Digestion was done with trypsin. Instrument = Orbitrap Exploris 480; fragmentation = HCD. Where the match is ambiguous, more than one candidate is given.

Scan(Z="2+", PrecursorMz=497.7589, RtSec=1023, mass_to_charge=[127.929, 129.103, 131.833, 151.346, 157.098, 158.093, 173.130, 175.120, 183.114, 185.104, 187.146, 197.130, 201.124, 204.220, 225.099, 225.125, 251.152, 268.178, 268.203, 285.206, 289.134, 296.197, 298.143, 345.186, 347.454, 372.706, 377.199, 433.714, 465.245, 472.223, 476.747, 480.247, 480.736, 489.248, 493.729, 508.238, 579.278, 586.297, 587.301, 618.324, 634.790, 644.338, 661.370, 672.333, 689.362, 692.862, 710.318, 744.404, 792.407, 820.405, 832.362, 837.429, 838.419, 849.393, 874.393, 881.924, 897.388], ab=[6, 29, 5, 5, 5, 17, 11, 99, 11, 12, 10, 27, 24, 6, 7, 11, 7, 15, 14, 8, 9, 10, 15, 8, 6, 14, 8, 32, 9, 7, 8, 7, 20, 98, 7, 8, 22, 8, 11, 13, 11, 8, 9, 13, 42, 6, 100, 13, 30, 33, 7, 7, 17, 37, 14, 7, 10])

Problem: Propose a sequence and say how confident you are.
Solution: KRMAMAMR
Est. probability: 99%

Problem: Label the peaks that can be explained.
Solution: 158.09 -> y1-NH3, 175.12 -> y1, 268.18 -> b2-NH3, 285.21 -> b2, 289.13 -> y2-NH3, 345.19 -> b6++, 377.20 -> y3, 433.71 -> y7++, 489.25 -> precursor-NH3++, 508.24 -> y4, 579.28 -> y5, 618.32 -> b5, 661.37 -> a6, 672.33 -> b6-NH3, 689.36 -> b6, 710.32 -> y6, 792.41 -> a7, 820.41 -> b7, 849.39 -> y7-NH3

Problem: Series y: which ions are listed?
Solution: y1, y3, y4, y5, y6 and y7.

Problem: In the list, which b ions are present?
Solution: b2, b5, b6 and b7.

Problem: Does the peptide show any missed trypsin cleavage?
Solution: 2, C-terminal to K1 and R2.